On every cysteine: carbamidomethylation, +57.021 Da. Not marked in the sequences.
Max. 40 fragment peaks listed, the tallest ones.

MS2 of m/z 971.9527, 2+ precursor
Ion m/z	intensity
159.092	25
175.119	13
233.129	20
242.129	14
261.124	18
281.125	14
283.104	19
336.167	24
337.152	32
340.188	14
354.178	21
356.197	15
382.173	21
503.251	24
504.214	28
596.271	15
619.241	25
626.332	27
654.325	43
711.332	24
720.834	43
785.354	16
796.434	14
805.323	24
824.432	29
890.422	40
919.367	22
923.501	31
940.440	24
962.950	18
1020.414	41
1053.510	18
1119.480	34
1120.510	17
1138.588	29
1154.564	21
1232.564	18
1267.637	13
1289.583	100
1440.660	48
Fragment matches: 504.214 y4+, 619.241 y5+, 805.323 y6+, 919.367 y7+, 1020.414 y8+, 1440.660 y12+, 720.834 y12++, 785.354 y13++, 890.422 y15++, 261.124 b2+, 503.251 b4+, 923.501 b8+, 1138.588 b10+, 356.197 b3-H2O+, 654.325 b11-NH3++, 233.129 a2+, 962.950 parent-H2O++, 340.188 internal-PIE, 159.092 imm(W)
Proposed sequence: YPIEHGIITNWDD[Dehydrated]MEK (50%); else YPIEHGIITNWDDME[Dehydrated]K (30%); else none of these (20%)

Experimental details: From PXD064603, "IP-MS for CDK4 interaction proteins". Organism of origin: Homo sapiens. Conditions of this sample: strain: HEK-293T; material: cells; genotype: Flag-CDK4 overexpression; treatment: anti-Flag immunoprecipitation; time: 48 h after transfection; extract: Flag M2-agarose pull-down, SDS-PAGE. The protease used was trypsin. Fragmentation: HCD; instrument: Orbitrap Fusion Lumos.